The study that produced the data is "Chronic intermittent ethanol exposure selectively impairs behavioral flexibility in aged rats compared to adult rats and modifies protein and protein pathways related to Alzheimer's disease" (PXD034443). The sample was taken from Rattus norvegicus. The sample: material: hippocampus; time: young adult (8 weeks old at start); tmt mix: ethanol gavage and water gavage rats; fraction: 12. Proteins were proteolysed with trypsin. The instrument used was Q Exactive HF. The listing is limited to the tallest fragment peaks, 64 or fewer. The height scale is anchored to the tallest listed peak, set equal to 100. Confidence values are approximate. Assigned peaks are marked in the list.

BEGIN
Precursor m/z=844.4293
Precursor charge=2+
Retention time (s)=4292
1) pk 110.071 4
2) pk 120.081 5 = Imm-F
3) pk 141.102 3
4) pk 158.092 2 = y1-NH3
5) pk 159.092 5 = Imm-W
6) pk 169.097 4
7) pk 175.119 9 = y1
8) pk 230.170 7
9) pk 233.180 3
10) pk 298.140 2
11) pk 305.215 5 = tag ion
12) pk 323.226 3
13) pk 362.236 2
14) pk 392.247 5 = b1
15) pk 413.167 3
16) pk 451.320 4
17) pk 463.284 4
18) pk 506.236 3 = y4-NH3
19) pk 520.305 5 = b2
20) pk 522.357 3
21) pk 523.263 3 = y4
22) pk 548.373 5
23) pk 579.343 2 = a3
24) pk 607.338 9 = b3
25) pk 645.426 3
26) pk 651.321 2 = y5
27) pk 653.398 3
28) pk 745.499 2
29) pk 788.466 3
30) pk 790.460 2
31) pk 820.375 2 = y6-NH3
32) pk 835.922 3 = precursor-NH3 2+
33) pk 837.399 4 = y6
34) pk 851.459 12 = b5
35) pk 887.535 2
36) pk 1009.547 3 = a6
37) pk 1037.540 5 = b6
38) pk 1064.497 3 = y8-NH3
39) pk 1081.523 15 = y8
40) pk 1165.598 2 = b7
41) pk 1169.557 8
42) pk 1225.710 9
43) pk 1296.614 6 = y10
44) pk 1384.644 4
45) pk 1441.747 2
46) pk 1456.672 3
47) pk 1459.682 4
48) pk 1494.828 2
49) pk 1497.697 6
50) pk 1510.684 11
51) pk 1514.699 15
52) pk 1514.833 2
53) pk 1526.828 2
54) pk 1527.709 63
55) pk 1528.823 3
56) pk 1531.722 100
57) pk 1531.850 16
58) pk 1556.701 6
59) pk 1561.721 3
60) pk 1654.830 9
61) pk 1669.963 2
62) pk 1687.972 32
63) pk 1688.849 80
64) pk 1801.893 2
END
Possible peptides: {"[+304.2071]-SQSPFWQNFSR": "99%"}
Modifications: a TMTpro tag on the N-terminus; Calculated mass: 1686.8439 Da; Precursor mass error: +0.1 ppm; Share of listed intensity explained: 20%; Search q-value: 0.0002; Protein's organism: Rattus norvegicus; Observed mass: 1686.844 Da; Residues the ladder does not order: P4-F5, N8-S10